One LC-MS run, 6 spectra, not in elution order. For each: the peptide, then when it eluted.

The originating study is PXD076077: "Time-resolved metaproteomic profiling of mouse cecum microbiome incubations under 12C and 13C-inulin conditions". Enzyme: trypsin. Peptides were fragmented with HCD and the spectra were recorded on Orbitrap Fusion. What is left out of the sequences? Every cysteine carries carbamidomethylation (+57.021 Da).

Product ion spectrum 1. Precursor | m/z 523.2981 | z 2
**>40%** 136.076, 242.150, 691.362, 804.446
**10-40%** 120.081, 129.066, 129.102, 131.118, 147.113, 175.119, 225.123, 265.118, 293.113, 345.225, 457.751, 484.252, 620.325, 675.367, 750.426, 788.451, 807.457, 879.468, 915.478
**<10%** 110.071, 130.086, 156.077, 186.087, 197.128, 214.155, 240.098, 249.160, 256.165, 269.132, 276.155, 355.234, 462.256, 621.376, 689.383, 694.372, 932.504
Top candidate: IQIASASVEK, 99%
Ions assigned:
* 129.10 = y1-H2O
* 130.09 = y1-NH3
* 147.11 = y1
* 214.16 = a2
* 225.12 = b2-NH3
* 242.15 = b2
* 276.16 = y2
* 355.23 = b3
* 457.75 = y9-H2O²⁺
* 462.26 = y4
* 620.33 = y6
* 691.36 = y7
* 804.45 = y8
* 915.48 = y9-NH3
* 932.50 = y9
Eluted at 18.4 min

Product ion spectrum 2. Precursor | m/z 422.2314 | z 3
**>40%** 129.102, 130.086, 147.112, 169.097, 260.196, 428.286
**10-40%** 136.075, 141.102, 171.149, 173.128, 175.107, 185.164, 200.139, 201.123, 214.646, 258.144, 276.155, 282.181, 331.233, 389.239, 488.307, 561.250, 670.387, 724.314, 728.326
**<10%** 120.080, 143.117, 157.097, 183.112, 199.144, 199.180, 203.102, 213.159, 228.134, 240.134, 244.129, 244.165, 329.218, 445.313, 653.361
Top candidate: TTDKDYLPAIK, 99%
Ions assigned:
* 129.10 = y1-H2O
* 130.09 = y1-NH3
* 136.08 = imm. Y
* 141.10 = internal-PA-CO
* 147.11 = y1
* 169.10 = internal-PA
* 175.11 = a2
* 203.10 = b2
* 214.65 = y4²⁺
* 244.13 = internal-DK
* 260.20 = y2
* 282.18 = internal-LPA
* 331.23 = y3
* 428.29 = y4
* 561.25 = b5
* 724.31 = b6
Eluted at 26.3 min

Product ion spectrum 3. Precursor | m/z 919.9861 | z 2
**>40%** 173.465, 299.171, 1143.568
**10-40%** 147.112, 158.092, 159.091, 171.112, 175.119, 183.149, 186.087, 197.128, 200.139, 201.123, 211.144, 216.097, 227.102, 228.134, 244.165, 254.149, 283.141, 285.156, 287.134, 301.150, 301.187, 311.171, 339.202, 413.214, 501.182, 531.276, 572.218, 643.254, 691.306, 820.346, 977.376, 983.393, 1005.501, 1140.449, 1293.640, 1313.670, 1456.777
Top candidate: NAINIGLPIIECPEASK, 99%
Ions assigned:
* 147.11 = y1
* 158.09 = a2
* 186.09 = b2
* 285.16 = internal-NIG
* 299.17 = b3
* 413.21 = b4
* 531.28 = y5
* 691.31 = y6
* 820.35 = y7
* 1143.57 = y10
* 1313.67 = y12
Eluted at 67.2 min

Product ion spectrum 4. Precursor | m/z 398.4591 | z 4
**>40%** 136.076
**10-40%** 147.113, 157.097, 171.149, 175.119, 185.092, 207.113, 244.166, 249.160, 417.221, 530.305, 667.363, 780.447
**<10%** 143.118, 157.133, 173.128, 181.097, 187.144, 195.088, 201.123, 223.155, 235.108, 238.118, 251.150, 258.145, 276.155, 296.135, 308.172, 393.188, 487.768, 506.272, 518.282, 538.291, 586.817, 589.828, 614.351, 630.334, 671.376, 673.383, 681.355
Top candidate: YAPSPTGHLHIGNAR, 99%
Ions assigned:
* 136.08 = imm. Y
* 157.10 = internal-PS-CO
* 175.12 = y1
* 185.09 = internal-PS
* 195.09 = internal-GH
* 207.11 = a2
* 223.16 = internal-HL-CO
* 235.11 = b2
* 251.15 = internal-HL
* 296.14 = internal-TGH
* 308.17 = internal-GHL
* 393.19 = internal-PTGH
* 417.22 = y4
* 487.77 = y9²⁺
* 506.27 = internal-PTGHL
* 530.31 = y5
* 538.29 = y10²⁺
* 586.82 = y11²⁺
* 630.33 = y12²⁺
* 667.36 = y6
* 780.45 = y7
Eluted at 15.9 min

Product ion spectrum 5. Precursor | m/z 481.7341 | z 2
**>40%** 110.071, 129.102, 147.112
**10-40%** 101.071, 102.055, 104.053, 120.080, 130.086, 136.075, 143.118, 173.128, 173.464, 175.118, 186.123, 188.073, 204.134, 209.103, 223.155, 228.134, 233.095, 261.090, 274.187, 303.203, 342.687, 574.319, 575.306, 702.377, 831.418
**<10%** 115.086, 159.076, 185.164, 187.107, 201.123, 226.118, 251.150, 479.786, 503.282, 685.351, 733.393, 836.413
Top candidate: MEQAAEVGK, 99%
Ions assigned:
* 101.07 = imm. Q
* 102.06 = imm. E
* 104.05 = imm. M
* 129.10 = y1-H2O
* 130.09 = y1-NH3
* 147.11 = y1
* 186.12 = y2-H2O
* 187.11 = y2-NH3
* 204.13 = y2
* 233.10 = a2
* 261.09 = b2
* 303.20 = y3
* 342.69 = y7-H2O²⁺
* 503.28 = y5
* 574.32 = y6
* 685.35 = y7-NH3
* 702.38 = y7
* 831.42 = y8
Eluted at 10.0 min

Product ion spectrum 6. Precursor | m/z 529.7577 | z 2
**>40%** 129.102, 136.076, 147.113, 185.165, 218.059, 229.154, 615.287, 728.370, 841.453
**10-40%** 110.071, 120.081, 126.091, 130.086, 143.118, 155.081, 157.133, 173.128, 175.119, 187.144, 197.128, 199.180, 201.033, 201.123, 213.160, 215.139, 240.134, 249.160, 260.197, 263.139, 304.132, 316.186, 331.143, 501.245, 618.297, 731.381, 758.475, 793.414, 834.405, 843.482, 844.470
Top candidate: GCLINYYR, 99%
Ions assigned:
* 136.08 = imm. Y
* 175.12 = y1
* 218.06 = b2
* 331.14 = b3
* 501.25 = y3
* 615.29 = y4
* 728.37 = y5
* 841.45 = y6
Eluted at 31.3 min